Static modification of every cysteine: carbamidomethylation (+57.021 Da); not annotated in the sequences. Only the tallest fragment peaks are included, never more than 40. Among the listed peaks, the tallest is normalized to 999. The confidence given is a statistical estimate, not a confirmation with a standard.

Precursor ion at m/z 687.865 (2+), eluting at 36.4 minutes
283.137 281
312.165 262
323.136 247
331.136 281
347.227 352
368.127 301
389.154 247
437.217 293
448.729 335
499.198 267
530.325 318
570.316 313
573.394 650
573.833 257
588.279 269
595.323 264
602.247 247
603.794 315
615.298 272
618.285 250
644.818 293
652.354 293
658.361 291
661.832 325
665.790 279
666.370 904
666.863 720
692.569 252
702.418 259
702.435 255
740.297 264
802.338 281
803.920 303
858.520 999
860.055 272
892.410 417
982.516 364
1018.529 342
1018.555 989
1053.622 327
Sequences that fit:
- GQK(carb)CGVEIISLK (likely, 80%)
- (carb)-GQKCGVEIISLK (unlikely, 5%)
The fragments leave the site open.
Assignments under the best match: 858.520 [y8], 1018.555 [y9], 573.394 [y5], 347.227 [y3], 802.338 [b7], 702.435 [y6], 389.154 [internal K(carb)CG]

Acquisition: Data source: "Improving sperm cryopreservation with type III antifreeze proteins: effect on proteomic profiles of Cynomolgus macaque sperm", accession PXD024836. The sample: organism: Macaca fascicularis; material: sperm. Digestion was done with trypsin. Instrument for these spectra: timsTOF Pro.